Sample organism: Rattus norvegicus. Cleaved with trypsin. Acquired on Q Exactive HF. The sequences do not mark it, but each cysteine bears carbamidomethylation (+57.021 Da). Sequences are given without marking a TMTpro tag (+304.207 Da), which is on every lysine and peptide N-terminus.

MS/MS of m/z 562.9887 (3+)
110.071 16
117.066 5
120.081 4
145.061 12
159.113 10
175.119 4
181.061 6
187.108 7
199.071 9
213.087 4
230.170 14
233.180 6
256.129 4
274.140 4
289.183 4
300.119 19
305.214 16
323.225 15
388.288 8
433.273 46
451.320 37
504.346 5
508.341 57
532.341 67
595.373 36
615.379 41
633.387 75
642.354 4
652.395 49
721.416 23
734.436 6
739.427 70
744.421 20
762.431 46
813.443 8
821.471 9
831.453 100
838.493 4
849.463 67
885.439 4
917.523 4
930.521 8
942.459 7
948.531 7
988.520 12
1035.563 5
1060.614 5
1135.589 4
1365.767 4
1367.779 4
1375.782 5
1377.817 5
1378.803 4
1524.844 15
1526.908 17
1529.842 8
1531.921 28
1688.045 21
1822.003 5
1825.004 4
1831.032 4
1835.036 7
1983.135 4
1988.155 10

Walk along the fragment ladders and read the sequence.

The precursor m/z of 562.9887 at charge 3+ translates to a neutral mass of 1685.944 Da.

We read the y series from the C-terminus, starting from water plus a proton (19.018):
y1 451.320: +432.302 = K(+304.21)
y2 508.341: +57.021 = G
y3 595.373: +87.032 = S
y4 652.395: +57.022 = G
y5 739.427: +87.032 = S
y6 838.493: +99.066 = V
Step from the final y ion to the whole peptide (MH+): 848.46 = a stretch of undetermined residues

In the b series, reading runs from the N-terminus and begins at a proton (1.007):
b1 433.273: +432.266 = Q with the terminal +304.21
b2 532.341: +99.068 = V
b3 633.387: +101.046 = T
b4 762.431: +129.044 = E
b5 849.463: +87.032 = S
b6 948.531: +99.068 = V
b7 1035.563: +87.032 = S

It matches QVTESVSGSGK, which is 1685.945 Da by calculation.

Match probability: 99%
Identified fragments: int(SG-CO) (117.066); int(SG) (145.061); int(SV-CO) (159.113); int(SV) (187.108); int(SVS-H2O) (256.129); int(SVS) (274.140); y_3-H2O++ (289.183); whole tag (305.214); b_1 (433.273); y_1 (451.320); a_2 (504.346); y_2 (508.341); b_2 (532.341); y_3 (595.373); b_3-H2O (615.379); b_3 (633.387); y_4 (652.395); y_5-H2O (721.416); a_4 (734.436); y_5 (739.427); b_4-H2O (744.421); b_4 (762.431); y_6-NH3 (821.471); b_5-H2O (831.453); y_6 (838.493); b_5 (849.463); b_6-H2O (930.521); b_6 (948.531); b_7 (1035.563)